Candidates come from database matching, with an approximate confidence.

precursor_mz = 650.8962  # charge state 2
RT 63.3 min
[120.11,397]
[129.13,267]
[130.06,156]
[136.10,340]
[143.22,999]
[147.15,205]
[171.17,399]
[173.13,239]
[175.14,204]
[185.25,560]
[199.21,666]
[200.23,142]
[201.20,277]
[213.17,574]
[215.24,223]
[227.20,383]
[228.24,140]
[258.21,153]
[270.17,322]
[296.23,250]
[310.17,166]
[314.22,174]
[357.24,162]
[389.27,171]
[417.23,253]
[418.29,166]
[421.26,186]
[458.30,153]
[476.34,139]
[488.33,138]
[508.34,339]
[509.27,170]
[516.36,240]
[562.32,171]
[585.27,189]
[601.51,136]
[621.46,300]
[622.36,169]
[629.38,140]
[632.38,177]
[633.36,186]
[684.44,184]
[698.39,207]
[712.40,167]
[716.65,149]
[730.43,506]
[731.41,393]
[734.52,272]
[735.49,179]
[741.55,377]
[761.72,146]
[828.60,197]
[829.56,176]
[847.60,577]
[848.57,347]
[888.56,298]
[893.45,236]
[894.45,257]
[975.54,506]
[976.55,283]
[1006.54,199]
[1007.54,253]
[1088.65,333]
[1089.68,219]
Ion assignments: 120.11 (imm F); 129.13 (y1-H2O); 147.15 (y1); 185.25 (a2); 213.17 (b2); 458.30 (y4); 488.33 (y9(2+)); 601.51 (y11(2+)); 684.44 (y6); 741.55 (y7); 888.56 (y8); 975.54 (y9); 976.55 (y9+i); 1088.65 (y10); 1089.68 (y10+i)
Likeliest peptide: VLLSFGPEVLVK
Posterior probability: 99%
Formula: C63H105N13O16
Precursor mass error: -1.8 ppm
Share of listed intensity explained: 27%
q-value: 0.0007
From protein: Uncharacterized protein (A0A913XD70)
Location: 191-202
Taxon: Exaiptasia diaphana
Neutral mass: 1299.778 Da
Stretches of unproven order: P7-E8, V9-V11

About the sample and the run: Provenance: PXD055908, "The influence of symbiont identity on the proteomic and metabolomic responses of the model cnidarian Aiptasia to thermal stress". Source species: Exaiptasia diaphana. Conditions of this sample: material: host tissue fraction (symbionts removed). Protease used: trypsin. Spectra were acquired by HCD fragmentation; the instrument was Orbitrap Fusion Lumos. Low-resolution MS/MS; allow 0.5 m/z on fragment masses.